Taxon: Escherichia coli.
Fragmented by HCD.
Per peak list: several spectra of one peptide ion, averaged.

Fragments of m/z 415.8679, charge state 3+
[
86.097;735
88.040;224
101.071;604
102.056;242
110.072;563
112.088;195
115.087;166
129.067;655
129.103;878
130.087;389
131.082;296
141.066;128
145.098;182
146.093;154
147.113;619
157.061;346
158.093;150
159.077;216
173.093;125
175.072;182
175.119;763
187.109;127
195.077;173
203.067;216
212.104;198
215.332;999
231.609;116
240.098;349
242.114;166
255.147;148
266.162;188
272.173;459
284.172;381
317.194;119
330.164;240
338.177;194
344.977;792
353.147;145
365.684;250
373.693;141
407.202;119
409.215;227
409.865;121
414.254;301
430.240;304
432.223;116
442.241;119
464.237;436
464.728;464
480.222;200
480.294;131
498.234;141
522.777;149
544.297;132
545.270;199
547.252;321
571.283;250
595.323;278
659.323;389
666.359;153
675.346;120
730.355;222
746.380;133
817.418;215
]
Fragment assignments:
147.11,y(1)+ +K
284.17,y(2)+ +H
544.30,y(4)+ +M[Oxidation]I
659.32,y(5)+ +D
330.16,y(5)++
730.36,y(6)+ +A
365.68,y(6)++
129.10,y(1)-H2O+
130.09,y(1)-NH3+
266.16,y(2)-H2O+
480.29,y(4)-CH4SO+
595.32,y(5)-CH4SO+
666.36,y(6)-CH4SO+
407.20,y(7)-H2O++
240.10,b(2)-NH3+
498.23,b(5)-H2O+
101.07,a(1)+
409.87,precursor-H2O+++
86.10,immonium L/I
88.04,immonium D
110.07,immonium H
Putative IDs:
* QQGTTADM[Oxidation]IHK (secure)
Intensity explained: 39%
Bonds covered: 5 of 10
From protein: Oxaloacetate tautomerase YcgM (ycgM, P76004)
Protein positions: 158-168
Order not shown by the fragments: Q1-T5, M8-I9